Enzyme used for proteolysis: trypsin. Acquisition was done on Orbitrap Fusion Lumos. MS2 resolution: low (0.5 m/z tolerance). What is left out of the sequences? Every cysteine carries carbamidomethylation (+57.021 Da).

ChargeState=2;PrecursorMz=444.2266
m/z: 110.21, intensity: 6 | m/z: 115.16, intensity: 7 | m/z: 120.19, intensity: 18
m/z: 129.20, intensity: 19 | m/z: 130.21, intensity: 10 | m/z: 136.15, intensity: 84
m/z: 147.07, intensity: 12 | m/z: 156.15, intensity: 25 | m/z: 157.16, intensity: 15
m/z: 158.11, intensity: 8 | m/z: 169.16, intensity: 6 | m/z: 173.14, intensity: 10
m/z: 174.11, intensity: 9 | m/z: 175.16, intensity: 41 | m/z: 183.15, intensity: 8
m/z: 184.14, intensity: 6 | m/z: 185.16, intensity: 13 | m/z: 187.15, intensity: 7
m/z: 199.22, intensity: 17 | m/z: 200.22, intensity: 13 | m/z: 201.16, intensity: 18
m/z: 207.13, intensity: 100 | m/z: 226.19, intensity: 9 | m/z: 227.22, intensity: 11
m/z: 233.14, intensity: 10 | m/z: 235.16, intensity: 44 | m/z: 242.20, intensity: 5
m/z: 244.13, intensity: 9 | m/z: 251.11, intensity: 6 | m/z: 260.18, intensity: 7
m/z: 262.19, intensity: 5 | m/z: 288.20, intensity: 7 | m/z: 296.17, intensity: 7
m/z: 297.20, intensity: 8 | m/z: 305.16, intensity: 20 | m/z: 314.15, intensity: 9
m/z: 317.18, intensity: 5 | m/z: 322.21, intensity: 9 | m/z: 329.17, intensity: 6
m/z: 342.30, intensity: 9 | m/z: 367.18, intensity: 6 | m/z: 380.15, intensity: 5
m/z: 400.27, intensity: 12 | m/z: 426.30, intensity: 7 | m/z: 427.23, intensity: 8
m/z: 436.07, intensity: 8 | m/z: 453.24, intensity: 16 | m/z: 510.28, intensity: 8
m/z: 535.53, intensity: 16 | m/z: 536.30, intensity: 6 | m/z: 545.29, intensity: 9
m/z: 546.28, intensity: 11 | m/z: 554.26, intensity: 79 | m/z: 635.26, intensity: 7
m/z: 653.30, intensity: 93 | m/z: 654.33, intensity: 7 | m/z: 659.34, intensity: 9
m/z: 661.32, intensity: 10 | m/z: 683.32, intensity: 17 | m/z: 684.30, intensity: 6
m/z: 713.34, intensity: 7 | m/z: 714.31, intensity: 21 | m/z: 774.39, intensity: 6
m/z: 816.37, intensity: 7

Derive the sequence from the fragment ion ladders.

At charge 2+, a precursor m/z of 444.2266 gives a neutral mass of 886.439 Da.

Start at 19.018 (water plus a proton) and follow the y series from the C-terminus:
y1 175.16: +156.14 = R
y2 322.21: +147.05 = F
y3 453.24: +131.03 = M
y4 554.26: +101.02 = T
y5 653.30: +99.04 = V
y6 816.37: +163.07 = Y
Intact peptide (MH+) less the final y ion: 71.08 = A

Start at 1.007 (a proton) and follow the b series from the N-terminus:
b2 235.16: +234.15 = a gap that could be A + Y, or F + S, or H + P, or M(+15.99) + S
b ion 713.34: +478.18 = a gap that this step does not resolve
From: last b ion; to: whole peptide (MH+ - H2O); difference: 156.10 = R

matched_peptide = AYVTMFR; calculated_mass = 886.437 Da.

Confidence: 0.99
Fragment assignments: 120.19 [immonium F], 136.15 [immonium Y], 175.16 [y1+], 207.13 [a2+], 235.16 [b2+], 305.16 [y2-NH3+], 317.18 [b3-NH3+], 322.21 [y2+], 453.24 [y3+], 554.26 [y4+], 635.26 [y5-H2O+], 653.30 [y5+], 654.33 [y5+ isotope], 713.34 [b6+], 816.37 [y6+]